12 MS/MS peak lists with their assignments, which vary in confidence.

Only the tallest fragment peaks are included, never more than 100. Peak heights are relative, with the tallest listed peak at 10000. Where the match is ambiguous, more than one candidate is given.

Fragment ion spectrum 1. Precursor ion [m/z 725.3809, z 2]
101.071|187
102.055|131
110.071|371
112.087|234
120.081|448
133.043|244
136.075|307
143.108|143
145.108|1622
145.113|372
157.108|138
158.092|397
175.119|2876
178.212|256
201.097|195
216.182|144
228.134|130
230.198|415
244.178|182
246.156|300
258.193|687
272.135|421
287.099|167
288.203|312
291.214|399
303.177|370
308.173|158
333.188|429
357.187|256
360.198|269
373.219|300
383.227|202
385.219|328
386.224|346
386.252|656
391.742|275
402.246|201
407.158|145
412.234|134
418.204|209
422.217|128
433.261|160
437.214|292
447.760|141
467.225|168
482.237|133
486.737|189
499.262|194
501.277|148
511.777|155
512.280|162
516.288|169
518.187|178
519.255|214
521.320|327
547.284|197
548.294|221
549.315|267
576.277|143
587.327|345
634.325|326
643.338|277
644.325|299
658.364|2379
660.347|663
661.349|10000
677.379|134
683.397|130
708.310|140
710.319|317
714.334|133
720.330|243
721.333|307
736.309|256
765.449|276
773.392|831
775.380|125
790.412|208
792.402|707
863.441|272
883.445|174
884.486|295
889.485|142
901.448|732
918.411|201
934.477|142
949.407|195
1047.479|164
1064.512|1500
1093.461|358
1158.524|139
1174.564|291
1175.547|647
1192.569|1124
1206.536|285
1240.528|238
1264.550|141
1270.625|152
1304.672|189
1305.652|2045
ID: (itraq4)-LQYQDAANNLR, high, 99%
Modified residues: an iTRAQ 4-plex tag on the N-terminus | Intensity explained: 42% | Residues whose order the peaks leave open: none
Annotation:
175.12	y1+
658.36	y6+
145.11	whole tag
1064.51	y9+
1192.57	y10+
773.39	y7+
901.45	y8+
792.40	b5+
258.19	b1+
660.35	b4-NH3+
386.25	b2+
1175.55	y10-NH3+
230.20	a1+
158.09	y1-NH3+
587.33	y5+
385.22	y3-NH3+
521.32	a3+
288.20	y2+
136.08	immonium Y
1174.56	y10-H2O+
863.44	b6+
549.32	b3+
112.09	immonium R-NH3
402.25	y3+
499.26	y4-NH3+
101.07	immonium Q
883.45	y8-H2O+
516.29	y4+
1047.48	y9-NH3+
407.16	internal YQD
934.48	b7+
157.11	y1-H2O+
677.38	b4+
775.38	b5-NH3+

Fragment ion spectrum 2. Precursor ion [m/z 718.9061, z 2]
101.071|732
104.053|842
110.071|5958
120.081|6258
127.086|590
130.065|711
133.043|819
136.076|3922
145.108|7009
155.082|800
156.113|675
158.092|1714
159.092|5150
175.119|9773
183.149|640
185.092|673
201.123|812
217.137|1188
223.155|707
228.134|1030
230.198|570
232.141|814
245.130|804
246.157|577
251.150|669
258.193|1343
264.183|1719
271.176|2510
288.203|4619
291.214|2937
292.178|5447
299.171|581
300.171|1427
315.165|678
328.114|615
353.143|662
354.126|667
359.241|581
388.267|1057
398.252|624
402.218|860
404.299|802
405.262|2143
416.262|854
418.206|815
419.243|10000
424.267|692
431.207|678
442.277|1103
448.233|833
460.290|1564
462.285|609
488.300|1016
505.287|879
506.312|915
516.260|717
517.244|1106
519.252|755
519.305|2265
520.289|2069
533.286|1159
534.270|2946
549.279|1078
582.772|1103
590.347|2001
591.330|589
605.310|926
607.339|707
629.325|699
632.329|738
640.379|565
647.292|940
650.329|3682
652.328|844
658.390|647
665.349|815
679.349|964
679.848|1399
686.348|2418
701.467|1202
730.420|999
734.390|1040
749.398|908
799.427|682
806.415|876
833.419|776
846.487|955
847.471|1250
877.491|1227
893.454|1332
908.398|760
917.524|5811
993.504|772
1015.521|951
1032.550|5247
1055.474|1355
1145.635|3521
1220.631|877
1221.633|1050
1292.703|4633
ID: (itraq4)-FLNALSLN(deam)MIR, fairly high, 95%
Modified residues: an iTRAQ 4-plex tag on the N-terminus and deamidation on N8 | Intensity explained: 44% | Residues whose order the peaks leave open: S6-L7
Annotation:
419.24	y3+
175.12	y1+
145.11	whole tag
120.08	immonium F
292.18	b1+
1032.55	y9+
288.20	y2+
1145.64	y10+
534.27	y4+
271.18	y2-NH3+
519.31	b3+
405.26	b2+
590.35	b4+
264.18	a1+
158.09	y1-NH3+
847.47	y7+
517.24	y4-NH3+
734.39	y6+
1015.52	y9-NH3+
402.22	y3-NH3+
104.05	immonium M
516.26	y4-H2O+
299.17	internal LNA

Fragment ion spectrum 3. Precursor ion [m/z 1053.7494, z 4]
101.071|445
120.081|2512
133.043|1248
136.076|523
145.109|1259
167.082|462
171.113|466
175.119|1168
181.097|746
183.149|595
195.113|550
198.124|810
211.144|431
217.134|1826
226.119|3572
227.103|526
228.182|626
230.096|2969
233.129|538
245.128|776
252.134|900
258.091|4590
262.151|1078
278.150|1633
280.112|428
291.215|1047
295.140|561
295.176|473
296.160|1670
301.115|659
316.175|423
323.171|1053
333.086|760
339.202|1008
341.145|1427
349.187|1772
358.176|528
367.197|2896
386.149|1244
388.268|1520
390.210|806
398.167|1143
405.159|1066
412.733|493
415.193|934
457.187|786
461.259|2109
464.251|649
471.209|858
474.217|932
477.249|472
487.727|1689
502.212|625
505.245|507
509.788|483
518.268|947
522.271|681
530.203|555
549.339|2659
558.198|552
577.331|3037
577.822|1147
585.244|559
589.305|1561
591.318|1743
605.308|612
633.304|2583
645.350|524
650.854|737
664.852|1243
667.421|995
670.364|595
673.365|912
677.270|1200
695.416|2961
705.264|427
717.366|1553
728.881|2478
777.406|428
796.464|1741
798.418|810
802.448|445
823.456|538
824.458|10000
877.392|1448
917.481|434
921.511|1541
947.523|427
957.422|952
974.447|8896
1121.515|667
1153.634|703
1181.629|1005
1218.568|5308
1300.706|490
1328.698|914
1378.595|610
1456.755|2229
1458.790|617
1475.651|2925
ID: (itraq4)-FMK(itraq4)EPPYFQPPTAPLPQN(deam)GC(cam)FPC(cam)PFPC(cam)QAQQSR, medium, 80%
Annotation:
824.46	b4+
974.45	y8+
1218.57	y10+
258.09	internal PC(cam)
226.12	internal QP
577.33	internal PPTAPL
230.10	internal PC(cam)-CO
695.42	b3+
1475.65	y12+
367.20	internal PPTA
633.30	internal PPYFQ
120.08	immonium F
728.88	b9++
1456.76	b9+
461.26	b5++
217.13	internal FP-CO
591.32	b7++
796.46	a4+
487.73	y8++
296.16	internal PPT
278.15	internal PPT-H2O
589.31	y5+
717.37	y6+
921.51	b5+
877.39	y7+
341.15	internal PQN(deam)
145.11	whole tag
133.04	immonium C(cam)
386.15	internal PC(cam)Q
664.85	b8++
175.12	y1+
398.17	internal PQN(deam)G
262.15	y2+
405.16	internal C(cam)FP
323.17	internal QPP
339.20	b3-H2O++
1181.63	b7+
667.42	a3+
957.42	y8-NH3+
518.27	y4+
415.19	internal AQQS
1328.70	b8+
198.12	internal QP-CO
390.21	y3+
457.19	internal PC(cam)QA
245.13	internal FP
333.09	internal N(deam)GC(cam)
1153.63	a7+
1121.52	y9+
301.12	internal QN(deam)G
464.25	internal PPTAP
502.21	internal FPC(cam)P
1378.60	y11+
183.15	internal PL-CO
585.24	internal PC(cam)QAQ
558.20	internal PQN(deam)GC(cam)
195.11	internal PP
358.18	internal PPY
227.10	internal EP
136.08	immonium Y
505.25	internal PPYF
412.73	b4++
1300.71	a8+
509.79	b6++
101.07	immonium Q
211.14	internal PL
777.41	b10++
705.26	internal PQN(deam)GC(cam)F

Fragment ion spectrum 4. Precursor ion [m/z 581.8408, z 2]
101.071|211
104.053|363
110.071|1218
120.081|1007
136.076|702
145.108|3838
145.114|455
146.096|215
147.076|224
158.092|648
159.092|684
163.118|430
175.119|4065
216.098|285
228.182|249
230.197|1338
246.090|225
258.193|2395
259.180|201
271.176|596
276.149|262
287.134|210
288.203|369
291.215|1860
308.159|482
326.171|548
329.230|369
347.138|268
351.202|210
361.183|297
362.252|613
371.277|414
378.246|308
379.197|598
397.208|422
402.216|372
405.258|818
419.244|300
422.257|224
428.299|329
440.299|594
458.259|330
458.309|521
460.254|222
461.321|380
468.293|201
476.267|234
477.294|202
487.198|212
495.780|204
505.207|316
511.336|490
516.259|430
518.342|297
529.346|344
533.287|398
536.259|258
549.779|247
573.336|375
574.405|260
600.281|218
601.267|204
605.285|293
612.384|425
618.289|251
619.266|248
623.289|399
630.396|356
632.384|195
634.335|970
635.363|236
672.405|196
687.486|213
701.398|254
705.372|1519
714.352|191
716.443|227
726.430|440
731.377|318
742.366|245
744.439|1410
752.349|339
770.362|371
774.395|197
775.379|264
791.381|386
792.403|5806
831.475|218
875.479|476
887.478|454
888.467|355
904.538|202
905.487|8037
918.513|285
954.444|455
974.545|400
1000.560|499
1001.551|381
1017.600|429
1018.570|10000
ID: (itraq4)-LLSATNMLR, high, 99%
Modified residues: an iTRAQ 4-plex tag on the N-terminus | Intensity explained: 54% | Residues whose order the peaks leave open: none
Annotation:
905.49	y8+
792.40	y7+
175.12	y1+
145.11	whole tag
258.19	b1+
705.37	y6+
744.44	b6+
230.20	a1+
634.34	y5+
158.09	y1-NH3+
271.18	y2-NH3+
440.30	b3-H2O+
458.31	b3+
511.34	b4-H2O+
875.48	b7+
887.48	y8-H2O+
726.43	b6-H2O+
516.26	y4-NH3+
612.38	b5-H2O+
371.28	b2+
533.29	y4+
402.22	y3-NH3+
288.20	y2+
104.05	immonium M
630.40	b5+
888.47	y8-NH3+
529.35	b4+
419.24	y3+
216.10	internal TN
347.14	internal TNM
775.38	y7-NH3+
716.44	a6+
246.09	internal NM
287.13	internal ATN
774.40	y7-H2O+

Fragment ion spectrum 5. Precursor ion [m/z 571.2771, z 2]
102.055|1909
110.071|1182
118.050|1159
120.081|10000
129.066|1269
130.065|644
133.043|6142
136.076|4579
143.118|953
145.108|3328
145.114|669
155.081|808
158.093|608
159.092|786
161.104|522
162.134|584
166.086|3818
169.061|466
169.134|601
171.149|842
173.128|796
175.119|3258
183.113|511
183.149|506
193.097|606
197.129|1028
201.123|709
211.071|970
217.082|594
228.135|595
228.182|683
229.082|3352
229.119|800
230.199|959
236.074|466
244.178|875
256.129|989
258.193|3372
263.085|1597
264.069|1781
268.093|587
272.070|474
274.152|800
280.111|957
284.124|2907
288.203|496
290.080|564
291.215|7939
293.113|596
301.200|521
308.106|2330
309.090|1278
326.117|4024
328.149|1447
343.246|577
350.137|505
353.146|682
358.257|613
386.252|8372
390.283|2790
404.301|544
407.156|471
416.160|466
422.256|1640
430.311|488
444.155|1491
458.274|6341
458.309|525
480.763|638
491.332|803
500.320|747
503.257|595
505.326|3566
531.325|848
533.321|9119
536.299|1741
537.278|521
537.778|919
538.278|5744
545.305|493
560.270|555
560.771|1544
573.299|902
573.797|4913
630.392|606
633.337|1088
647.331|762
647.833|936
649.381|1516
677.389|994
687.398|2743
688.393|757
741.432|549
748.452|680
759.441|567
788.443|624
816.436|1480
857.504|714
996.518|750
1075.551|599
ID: (itraq4)-IQFPGEC(cam)F, high, 98%
Modified residues: an iTRAQ 4-plex tag on the N-terminus and carbamidomethylation on C7 | Intensity explained: 41% | Residues whose order the peaks leave open: P4-G5
Annotation:
120.08	immonium F
533.32	b3+
386.25	b2+
133.04	immonium C(cam)
326.12	y2+
166.09	y1+
505.33	a3+
258.19	b1+
145.11	whole tag
284.12	internal PGE
687.40	b5+
308.11	y2-H2O+
102.06	immonium E
444.16	internal PGEC(cam)
816.44	b6+
230.20	a1+
788.44	a6+
358.26	a2+

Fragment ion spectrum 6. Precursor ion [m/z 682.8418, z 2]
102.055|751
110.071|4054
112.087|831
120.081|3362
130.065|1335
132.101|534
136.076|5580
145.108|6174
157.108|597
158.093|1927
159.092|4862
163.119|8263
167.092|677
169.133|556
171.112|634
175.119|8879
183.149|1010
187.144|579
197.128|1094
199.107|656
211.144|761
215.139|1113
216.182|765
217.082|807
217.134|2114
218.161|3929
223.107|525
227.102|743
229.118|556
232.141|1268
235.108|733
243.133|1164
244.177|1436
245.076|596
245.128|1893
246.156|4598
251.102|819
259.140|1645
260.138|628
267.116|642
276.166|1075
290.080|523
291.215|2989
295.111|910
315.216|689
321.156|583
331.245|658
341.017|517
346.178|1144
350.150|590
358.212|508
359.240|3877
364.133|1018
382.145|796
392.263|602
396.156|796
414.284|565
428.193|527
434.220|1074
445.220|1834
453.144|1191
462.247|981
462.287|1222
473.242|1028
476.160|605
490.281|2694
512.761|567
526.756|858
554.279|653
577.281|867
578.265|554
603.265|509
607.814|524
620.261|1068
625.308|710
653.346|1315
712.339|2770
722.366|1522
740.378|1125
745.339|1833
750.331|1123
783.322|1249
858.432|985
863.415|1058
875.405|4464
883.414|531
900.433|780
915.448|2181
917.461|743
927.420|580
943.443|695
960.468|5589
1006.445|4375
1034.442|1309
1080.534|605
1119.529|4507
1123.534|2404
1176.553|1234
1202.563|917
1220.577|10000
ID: (itraq4)-TLMYSYWTR, high, 99%
Modified residues: an iTRAQ 4-plex tag on the N-terminus | Intensity explained: 44% | Residues whose order the peaks leave open: none
Annotation:
175.12	y1+
145.11	whole tag
136.08	immonium Y
159.09	immonium W
246.16	b1+
1119.53	y8+
875.41	y6+
1006.45	y7+
218.16	a1+
359.24	b2+
712.34	y5+
490.28	b3+
158.09	y1-NH3+
445.22	y3-NH3+
259.14	y2-NH3+
722.37	b5-H2O+
653.35	b4+
462.29	a3+
740.38	b5+
276.17	y2+
364.13	internal MYS-H2O
462.25	y3+
112.09	immonium R-NH3
382.15	internal MYS
625.31	y4+
331.25	a2+
157.11	y1-H2O+

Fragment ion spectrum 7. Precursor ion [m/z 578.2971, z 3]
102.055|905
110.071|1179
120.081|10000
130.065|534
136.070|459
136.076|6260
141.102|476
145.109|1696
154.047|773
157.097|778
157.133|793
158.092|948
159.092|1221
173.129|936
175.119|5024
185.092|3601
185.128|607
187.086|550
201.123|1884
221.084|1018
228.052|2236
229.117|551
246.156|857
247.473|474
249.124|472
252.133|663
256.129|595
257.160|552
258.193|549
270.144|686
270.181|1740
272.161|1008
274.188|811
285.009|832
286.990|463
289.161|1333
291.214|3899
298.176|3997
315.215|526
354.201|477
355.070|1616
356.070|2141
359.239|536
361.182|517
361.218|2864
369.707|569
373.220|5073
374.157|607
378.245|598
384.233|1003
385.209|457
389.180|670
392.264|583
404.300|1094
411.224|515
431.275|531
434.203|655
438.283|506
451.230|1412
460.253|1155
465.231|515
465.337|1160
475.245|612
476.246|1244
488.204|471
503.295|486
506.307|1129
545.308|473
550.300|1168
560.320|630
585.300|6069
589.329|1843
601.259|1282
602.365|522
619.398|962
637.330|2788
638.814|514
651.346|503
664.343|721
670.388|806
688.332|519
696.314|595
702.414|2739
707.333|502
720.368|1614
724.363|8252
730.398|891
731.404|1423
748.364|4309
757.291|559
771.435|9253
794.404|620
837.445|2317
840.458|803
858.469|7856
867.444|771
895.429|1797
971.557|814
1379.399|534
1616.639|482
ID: (itraq4)-LDPDYFISSVFER with an M+1 precursor, high, 99%
Modified residues: an iTRAQ 4-plex tag on the N-terminus | Intensity explained: 39% | Residues whose order the peaks leave open: P3-D4, F11-E12
Annotation:
120.08	immonium F
724.36	y6+
136.08	immonium Y
585.30	b4+
373.22	b2+
175.12	y1+
748.36	b5+
637.33	y5+
837.45	y7+
895.43	b6+
145.11	whole tag
720.37	a5+
451.23	y3+
550.30	y4+
158.09	y1-NH3+
102.06	immonium E
434.20	y3-NH3+
258.19	b1+
707.33	y6-NH3+

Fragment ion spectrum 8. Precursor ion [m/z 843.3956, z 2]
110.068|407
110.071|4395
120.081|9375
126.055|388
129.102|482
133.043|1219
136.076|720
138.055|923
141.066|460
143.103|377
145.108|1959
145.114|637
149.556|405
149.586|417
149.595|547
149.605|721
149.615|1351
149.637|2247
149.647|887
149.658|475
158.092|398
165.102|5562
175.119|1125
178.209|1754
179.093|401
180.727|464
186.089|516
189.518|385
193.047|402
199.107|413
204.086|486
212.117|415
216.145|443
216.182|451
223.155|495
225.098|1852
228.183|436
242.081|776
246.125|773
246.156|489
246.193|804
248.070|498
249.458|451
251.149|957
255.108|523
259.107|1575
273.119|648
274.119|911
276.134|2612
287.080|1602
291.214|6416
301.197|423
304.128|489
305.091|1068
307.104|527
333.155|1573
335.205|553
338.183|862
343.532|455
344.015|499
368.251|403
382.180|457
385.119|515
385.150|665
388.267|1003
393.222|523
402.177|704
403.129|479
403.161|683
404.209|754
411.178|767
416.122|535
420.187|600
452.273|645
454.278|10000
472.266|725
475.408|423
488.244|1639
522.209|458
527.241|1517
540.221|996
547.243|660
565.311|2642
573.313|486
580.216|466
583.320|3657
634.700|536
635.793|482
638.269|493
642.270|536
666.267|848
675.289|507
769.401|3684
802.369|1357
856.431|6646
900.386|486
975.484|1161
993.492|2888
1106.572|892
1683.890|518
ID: FQGSC(cam)LHSWEYK(itraq4), high, 99%
Modified residues: carbamidomethylation on C5 and an iTRAQ 4-plex tag on K12 | Intensity explained: 64% | Residues whose order the peaks leave open: F1-Q2
Annotation:
454.28	y2+
120.08	immonium F
856.43	y5+
291.21	y1+
110.07	immonium H
769.40	y4+
583.32	y3+
993.49	y6+
565.31	y3-H2O+
276.13	b2+
145.11	whole tag
225.10	internal HS
488.24	y6-H2O++
287.08	internal GSC(cam)-H2O
259.11	b2-NH3+
333.16	b3+
133.04	immonium C(cam)
975.48	y6-H2O+
305.09	internal GSC(cam)
540.22	internal HSWE
251.15	internal LH
274.12	internal C(cam)L
1106.57	y7+
338.18	internal LHS
246.13	internal C(cam)L-CO
411.18	internal C(cam)LH
136.08	immonium Y
402.18	b4-H2O+
403.16	b4-NH3+
273.12	internal QGS
420.19	b4+
255.11	internal QGS-H2O
186.09	internal QG
675.29	b6-H2O+
248.07	internal SC(cam)
223.16	internal LH-CO
580.22	b5+
158.09	internal QG-CO

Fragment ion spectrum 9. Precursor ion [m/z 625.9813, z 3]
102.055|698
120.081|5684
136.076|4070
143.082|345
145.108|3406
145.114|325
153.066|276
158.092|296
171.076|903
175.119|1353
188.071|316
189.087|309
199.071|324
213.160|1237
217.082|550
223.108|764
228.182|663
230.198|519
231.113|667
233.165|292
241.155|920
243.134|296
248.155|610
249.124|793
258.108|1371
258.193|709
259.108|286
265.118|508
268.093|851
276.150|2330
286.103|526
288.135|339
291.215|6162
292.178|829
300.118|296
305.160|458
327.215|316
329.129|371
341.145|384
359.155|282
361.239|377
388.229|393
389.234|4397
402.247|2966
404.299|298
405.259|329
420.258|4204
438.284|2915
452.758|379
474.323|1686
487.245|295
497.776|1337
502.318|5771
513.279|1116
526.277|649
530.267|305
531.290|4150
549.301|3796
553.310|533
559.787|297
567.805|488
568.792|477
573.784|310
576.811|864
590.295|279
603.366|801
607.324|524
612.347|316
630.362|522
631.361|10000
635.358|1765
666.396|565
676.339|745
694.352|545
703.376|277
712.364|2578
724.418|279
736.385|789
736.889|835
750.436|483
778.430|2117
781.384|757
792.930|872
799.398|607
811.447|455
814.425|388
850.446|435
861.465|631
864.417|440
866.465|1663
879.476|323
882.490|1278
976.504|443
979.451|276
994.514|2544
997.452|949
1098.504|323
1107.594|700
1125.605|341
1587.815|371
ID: not identified

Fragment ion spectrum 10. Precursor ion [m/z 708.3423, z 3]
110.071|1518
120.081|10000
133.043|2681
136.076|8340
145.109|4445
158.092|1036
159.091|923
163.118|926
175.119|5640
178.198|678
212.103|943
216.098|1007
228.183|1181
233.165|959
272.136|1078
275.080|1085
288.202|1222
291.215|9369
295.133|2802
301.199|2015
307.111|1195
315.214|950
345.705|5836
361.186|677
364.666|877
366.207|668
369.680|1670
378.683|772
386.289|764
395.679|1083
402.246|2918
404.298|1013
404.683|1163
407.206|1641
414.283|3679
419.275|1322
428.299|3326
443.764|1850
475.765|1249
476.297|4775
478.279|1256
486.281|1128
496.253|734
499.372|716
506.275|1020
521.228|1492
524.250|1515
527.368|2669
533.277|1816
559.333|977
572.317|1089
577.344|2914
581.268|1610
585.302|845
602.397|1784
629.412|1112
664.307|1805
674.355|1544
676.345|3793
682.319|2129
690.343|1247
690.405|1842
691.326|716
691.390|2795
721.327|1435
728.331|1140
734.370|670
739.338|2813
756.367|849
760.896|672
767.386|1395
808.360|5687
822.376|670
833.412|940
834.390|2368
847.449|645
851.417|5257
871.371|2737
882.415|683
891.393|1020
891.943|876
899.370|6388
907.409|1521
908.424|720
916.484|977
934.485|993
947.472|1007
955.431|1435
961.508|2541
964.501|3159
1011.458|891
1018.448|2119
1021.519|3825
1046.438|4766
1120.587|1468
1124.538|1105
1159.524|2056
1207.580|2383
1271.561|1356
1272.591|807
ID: (itraq4)-S(fo)TYGTGC(cam)FLLC(cam)NTGQK(itraq4), medium, 65%; (itraq4)-ST(fo)YGTGC(cam)FLLC(cam)NTGQK(itraq4), very low, 25%
These differ only in where the modification sits.
Annotation (best match):
120.08	immonium F
291.22	y1+
136.08	immonium Y
899.37	b7+
851.42	y6+
476.30	y3+
1046.44	b8+
145.11	whole tag
964.50	y7+
402.25	y2-NH3+
577.34	y4+
739.34	b6+
691.39	y5+
871.37	a7+
133.04	immonium C(cam)
834.39	y6-NH3+
682.32	b5+
1018.45	a8+
1159.52	b9+
664.31	b5-H2O+
581.27	b4+
674.36	y5-NH3+
524.25	b3+
721.33	b6-H2O+
419.28	y2+
275.08	internal C(cam)N
216.10	internal NT
947.47	y7-NH3+
559.33	y4-H2O+
833.41	y6-H2O+
496.25	a3+
361.19	b2+

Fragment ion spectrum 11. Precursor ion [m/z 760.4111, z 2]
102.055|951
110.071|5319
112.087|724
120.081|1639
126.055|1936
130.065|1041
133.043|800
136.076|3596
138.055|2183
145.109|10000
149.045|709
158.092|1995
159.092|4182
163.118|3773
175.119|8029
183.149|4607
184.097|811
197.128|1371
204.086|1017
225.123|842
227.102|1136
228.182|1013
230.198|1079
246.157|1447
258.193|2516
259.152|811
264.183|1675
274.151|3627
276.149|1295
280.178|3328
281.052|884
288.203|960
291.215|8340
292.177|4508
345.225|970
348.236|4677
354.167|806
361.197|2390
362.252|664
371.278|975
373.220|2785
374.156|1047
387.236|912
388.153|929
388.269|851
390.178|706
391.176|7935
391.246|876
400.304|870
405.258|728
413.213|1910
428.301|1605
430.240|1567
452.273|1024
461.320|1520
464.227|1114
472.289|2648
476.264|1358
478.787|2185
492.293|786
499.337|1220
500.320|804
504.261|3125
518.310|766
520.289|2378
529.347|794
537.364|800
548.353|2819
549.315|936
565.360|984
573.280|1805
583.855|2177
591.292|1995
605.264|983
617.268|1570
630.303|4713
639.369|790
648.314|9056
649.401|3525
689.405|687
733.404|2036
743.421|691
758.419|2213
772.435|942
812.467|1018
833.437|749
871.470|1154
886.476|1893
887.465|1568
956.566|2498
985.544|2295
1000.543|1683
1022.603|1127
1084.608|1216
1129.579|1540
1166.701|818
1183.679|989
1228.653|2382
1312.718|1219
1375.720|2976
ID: (itraq4)-FVELETNLPASR, high, 99%
Modified residues: an iTRAQ 4-plex tag on the N-terminus | Intensity explained: 23% | Residues whose order the peaks leave open: T6-L8, P9-S11
Annotation:
145.11	whole tag
175.12	y1+
292.18	b1+
1228.65	y11+
520.29	b3+
758.42	y7+
158.09	y1-NH3+
413.21	y4-NH3+
1000.54	y9+
264.18	a1+
120.08	immonium F
887.47	y8+
430.24	y4+
1129.58	y10+
102.06	immonium E
391.25	b2+
492.29	a3+
112.09	immonium R-NH3

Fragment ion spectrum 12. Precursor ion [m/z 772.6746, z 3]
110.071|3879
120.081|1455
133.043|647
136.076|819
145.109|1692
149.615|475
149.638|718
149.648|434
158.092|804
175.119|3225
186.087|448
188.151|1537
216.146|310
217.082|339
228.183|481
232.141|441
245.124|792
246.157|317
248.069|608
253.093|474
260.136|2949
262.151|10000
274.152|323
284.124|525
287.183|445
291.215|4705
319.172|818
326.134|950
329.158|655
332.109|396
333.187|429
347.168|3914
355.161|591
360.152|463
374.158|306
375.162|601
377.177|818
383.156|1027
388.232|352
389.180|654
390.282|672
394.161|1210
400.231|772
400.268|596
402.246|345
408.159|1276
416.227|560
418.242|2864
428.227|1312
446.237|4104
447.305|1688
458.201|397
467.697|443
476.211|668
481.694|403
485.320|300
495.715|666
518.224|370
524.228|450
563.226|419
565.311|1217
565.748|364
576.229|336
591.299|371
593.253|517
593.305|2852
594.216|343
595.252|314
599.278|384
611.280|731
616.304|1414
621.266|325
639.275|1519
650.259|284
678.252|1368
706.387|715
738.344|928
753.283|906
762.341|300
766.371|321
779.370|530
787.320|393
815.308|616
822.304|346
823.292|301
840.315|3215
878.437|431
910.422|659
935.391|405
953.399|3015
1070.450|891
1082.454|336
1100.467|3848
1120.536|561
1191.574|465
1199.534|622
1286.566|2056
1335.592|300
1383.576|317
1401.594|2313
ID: (itraq4)-EN(deam)EC(cam)HFYAGGQVYPGEASR, high, 99%
Modified residues: an iTRAQ 4-plex tag on the N-terminus, deamidation on N2 and carbamidomethylation on C4 | Intensity explained: 33% | Residues whose order the peaks leave open: G9-Q11, P14-E16
Annotation:
262.15	y2+
110.07	immonium H
175.12	y1+
145.11	whole tag
120.08	immonium F
616.30	y6+
678.25	b4+
408.16	b5++
136.08	immonium Y
158.09	y1-NH3+
245.12	y2-NH3+
389.18	b2+
133.04	immonium C(cam)
815.31	b5+
355.16	internal PGEA
1120.54	y11+
779.37	y7+
284.12	internal PGE
1191.57	y12+
186.09	internal AGG
878.44	y8+
333.19	y3+
563.23	b7++
481.69	b6++
787.32	a5+
599.28	y6-NH3+
518.22	b3+
274.15	b1+
246.16	a1+
762.34	y7-NH3+
650.26	a4+

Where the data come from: Sample source (organism): Mus musculus. Sample conditions: material: sperm; itraq mix: Cmtm4 knockout and wild type. The enzyme used for digestion was trypsin. Run on Q Exactive.